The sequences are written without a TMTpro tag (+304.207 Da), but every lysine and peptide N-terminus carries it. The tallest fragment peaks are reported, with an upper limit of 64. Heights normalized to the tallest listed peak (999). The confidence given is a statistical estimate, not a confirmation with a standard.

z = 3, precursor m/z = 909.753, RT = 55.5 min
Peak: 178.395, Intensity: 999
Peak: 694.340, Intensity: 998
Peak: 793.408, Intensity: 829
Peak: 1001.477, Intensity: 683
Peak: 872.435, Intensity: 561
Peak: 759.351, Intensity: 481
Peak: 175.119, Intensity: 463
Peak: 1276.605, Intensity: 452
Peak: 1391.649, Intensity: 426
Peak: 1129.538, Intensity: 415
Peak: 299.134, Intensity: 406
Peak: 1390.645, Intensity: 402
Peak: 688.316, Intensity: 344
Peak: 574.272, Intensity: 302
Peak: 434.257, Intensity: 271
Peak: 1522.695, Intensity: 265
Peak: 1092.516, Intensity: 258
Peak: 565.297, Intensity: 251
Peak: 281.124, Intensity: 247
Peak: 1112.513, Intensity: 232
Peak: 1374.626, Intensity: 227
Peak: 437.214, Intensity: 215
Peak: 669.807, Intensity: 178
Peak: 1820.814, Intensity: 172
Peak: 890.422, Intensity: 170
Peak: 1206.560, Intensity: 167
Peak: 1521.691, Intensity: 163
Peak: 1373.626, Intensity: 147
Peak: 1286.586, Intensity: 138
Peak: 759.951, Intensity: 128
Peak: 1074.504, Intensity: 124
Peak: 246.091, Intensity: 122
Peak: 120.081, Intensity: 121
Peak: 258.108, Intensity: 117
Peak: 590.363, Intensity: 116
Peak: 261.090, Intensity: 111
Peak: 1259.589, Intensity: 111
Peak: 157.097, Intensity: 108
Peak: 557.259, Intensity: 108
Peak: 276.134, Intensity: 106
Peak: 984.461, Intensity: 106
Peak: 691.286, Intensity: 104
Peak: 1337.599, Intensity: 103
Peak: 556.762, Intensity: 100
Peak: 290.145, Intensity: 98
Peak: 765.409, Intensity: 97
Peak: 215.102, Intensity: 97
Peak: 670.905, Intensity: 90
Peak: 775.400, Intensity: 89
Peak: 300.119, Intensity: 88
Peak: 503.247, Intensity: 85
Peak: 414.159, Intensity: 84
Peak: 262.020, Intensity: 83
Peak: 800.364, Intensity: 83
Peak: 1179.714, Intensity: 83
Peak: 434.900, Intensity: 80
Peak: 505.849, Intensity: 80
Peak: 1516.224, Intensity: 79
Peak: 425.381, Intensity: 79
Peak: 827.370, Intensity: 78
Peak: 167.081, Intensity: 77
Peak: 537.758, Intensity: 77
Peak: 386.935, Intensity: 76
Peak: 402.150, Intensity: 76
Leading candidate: EMEVDPSNMNFQELANHFDR, 0.99
Elemental formula: C110[13C]7H176N30[15N]2O39S2
Protein: Large ribosomal subunit protein mL53 (MRPL44, P19956)
Position in protein: 65-84
Protein's organism: Saccharomyces cerevisiae
Precursor neutral mass: 2726.237 Da
Ions assigned: y1 = 175.119, y2 = 290.145, y3 = 437.214, y4 = 574.272, y5 = 688.316, y6 = 759.351, y7 = 872.435, y8 = 1001.477, y9 = 1129.538, y10 = 1276.605, y11 = 1390.645, y12 = 1521.691, b1 = 434.257, b2 = 565.297, b3 = 694.340, b4 = 793.408, b7 = 1092.516, b8 = 1206.560, b9 = 1337.599, y9-NH3 = 1112.513, y9-NH3^2+ = 556.762, y10-NH3 = 1259.589, y11-NH3 = 1373.626, b4-H2O = 775.400, b5-H2O = 890.422, b7-H2O = 1074.504, a4 = 765.409, internal VD = 215.102, internal NM = 246.091, internal QE = 258.108, internal ME = 261.090, internal FQ = 276.134, internal PSN-H2O = 281.124, internal PSN = 299.134, internal DPS = 300.119, internal DPSN = 414.159, internal PSNMNF = 691.286, immonium F = 120.081, y9-NH3^2+ isotope = 557.259, y11-NH3 isotope = 1374.626, y11 isotope = 1391.649, y12 isotope = 1522.695

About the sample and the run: Sample species: Saccharomyces cerevisiae. Enzyme: trypsin. Fragmentation was carried out by HCD.